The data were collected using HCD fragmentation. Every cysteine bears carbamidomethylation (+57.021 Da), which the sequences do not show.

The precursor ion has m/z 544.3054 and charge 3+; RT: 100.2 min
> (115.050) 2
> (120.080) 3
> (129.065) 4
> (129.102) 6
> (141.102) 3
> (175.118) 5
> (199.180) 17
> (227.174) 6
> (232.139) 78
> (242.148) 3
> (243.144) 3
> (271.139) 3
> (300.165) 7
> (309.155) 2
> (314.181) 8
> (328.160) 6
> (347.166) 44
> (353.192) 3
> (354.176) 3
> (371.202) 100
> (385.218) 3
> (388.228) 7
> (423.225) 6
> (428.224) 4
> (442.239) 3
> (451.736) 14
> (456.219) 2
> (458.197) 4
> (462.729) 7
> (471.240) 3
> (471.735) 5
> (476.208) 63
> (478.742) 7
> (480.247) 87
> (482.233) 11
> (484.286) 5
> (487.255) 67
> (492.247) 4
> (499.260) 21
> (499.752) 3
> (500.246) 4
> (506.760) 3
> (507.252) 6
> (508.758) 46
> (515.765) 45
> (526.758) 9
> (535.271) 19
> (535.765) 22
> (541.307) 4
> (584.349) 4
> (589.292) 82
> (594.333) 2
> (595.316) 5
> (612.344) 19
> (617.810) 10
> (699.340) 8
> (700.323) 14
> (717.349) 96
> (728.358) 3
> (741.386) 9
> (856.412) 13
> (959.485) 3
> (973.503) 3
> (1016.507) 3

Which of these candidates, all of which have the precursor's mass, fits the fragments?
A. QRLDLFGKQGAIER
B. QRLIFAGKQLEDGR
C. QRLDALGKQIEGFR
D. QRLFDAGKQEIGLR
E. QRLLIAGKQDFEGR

B (QRLIFAGKQLEDGR). Tally of matched b and y ions: 1 for A, 10 for B, 1 for C, 1 for D and 2 for E.

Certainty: confident
Ion assignments:
120.08 → Imm-F
129.07 → int. AG
175.12 → y1
199.18 → int. LI-CO
227.17 → int. LI
232.14 → y2
242.15 → int. QL
314.18 → int. GKQ
347.17 → y3
385.22 → b7-NH3++
423.23 → y7++
451.74 → y8++
458.20 → y4-H2O
476.21 → y4
478.74 → y9-NH3++
487.26 → y9++
589.29 → y5
699.34 → y6-H2O
700.32 → y6-NH3
717.35 → y6
973.50 → y9